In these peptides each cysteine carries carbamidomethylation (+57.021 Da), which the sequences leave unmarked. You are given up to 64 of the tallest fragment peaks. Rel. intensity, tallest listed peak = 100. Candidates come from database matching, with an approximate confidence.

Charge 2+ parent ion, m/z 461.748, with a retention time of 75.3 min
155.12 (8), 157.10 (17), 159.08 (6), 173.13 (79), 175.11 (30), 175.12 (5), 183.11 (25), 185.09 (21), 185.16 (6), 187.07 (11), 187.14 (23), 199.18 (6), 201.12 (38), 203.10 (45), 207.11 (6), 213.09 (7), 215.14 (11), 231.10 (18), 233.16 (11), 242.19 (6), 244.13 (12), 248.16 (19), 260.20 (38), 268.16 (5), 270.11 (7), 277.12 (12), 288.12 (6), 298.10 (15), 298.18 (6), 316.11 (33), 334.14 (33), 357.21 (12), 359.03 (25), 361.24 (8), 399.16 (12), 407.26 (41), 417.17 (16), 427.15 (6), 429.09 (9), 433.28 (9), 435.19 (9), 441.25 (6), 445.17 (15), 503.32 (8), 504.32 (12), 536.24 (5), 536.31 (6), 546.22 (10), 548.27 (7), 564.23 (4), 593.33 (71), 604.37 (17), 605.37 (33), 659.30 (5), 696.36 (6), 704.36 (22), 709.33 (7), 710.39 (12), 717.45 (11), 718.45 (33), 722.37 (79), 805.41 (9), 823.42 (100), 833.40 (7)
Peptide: VTEGEFLK (99%)
Mods: none | Molecular formula: C42H67N9O14 | Calculated monoisotopic mass: 921.4807 Da | Bond coverage: 6 of 7 | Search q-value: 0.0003 | Protein match: Large ribosomal subunit protein bL21 (rplU, Q9HVL6) | Measured neutral mass: 921.481 Da | Stretches of unproven order: L7-K8
Fragment ions:
EG-CO internal 159.08
a2 173.13
b2-H2O 183.11
EG internal 187.07
b2 201.12
TE-CO internal 203.10
TE-H2O internal 213.09
TE internal 231.10
y2-H2O 242.19
y2 260.20
TEG-H2O internal 270.11
EF internal 277.12
TEG internal 288.12
EGE-H2O internal 298.10
EGE internal 316.11
GEF internal 334.14
y3 407.26
y4 536.31
y5 593.33
y6-H2O 704.36
y6 722.37
y7-H2O 805.41
y7 823.42

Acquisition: Organism: Pseudomonas aeruginosa PAO1. Conditions of this sample: material: cells; medium: M9 minimal medium; time: 16 h (mid-log phase). Proteins were proteolysed with trypsin. Run on Q Exactive.